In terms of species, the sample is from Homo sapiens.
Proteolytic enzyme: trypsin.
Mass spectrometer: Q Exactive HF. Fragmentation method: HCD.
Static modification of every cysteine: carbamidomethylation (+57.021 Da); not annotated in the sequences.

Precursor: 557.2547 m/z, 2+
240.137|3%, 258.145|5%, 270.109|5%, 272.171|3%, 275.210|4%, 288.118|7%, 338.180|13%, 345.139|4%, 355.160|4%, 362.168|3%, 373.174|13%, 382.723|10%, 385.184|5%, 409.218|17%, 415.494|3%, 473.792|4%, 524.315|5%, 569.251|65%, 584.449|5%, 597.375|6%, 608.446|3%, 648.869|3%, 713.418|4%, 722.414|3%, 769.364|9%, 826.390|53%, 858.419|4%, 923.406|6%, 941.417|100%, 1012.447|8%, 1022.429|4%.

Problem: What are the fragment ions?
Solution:
y(2): 338.180
y(3): 409.218
y(4): 569.251
y(5): 769.364
y(5)++: 385.184
y(6): 826.390
y(7): 941.417
y(8): 1012.447
b(3): 288.118
b(4): 345.139
y(7)-H2O: 923.406
b(3)-H2O: 270.109
GK(lac) internal: 258.145

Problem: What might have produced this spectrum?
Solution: TADGK(lac)CAYR, strong, 90%

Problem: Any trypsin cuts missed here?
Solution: No missed cleavages.